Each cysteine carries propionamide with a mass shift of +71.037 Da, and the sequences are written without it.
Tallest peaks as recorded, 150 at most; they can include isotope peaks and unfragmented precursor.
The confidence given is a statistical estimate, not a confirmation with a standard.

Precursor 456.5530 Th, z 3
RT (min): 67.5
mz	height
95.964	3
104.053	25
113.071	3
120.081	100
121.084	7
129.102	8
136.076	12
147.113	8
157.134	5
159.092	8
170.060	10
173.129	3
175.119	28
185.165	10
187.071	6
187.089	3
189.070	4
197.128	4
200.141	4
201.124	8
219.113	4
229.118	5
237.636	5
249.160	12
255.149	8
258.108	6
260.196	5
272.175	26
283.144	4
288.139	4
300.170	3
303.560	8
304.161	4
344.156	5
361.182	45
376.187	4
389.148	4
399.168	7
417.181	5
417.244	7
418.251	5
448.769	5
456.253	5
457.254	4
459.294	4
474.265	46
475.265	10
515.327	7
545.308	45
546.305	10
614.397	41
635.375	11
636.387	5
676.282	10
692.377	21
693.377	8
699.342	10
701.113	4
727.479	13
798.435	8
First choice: VGMEQMFALGER (almost certain)
Modifications: none | Molecular formula: C58H94N16O18S2 | Matched intensity: 58% | Bond coverage: 8 of 11 | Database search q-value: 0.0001
Fragment annotation: 104.053 = imm(M), 120.081 = imm(F), 121.084 = imm(F) 13C, 129.102 = a2, 175.119 = y1, 187.071 = int(GE), 189.070 = int(GM), 219.113 = int(FA), 237.636 = y4++, 258.108 = int(EQ), 288.139 = b3, 304.161 = y2, 344.156 = y3-NH3, 361.182 = y3, 389.148 = int(MEQ), 399.168 = b4-H2O, 417.181 = b4, 474.265 = y4, 475.265 = y4 13C, 545.308 = y5, 676.282 = b6, 692.377 = y6, 693.377 = y6 13C

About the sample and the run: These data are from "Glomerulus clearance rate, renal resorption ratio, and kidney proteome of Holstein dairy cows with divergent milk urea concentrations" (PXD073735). The sample comes from Bos taurus. Conditions of this sample: strain: German Holstein; material: kidney cortex and medulla; medium: total mixed ration, 15% crude protein. The digest was prepared with trypsin. Measured on Q Exactive HF.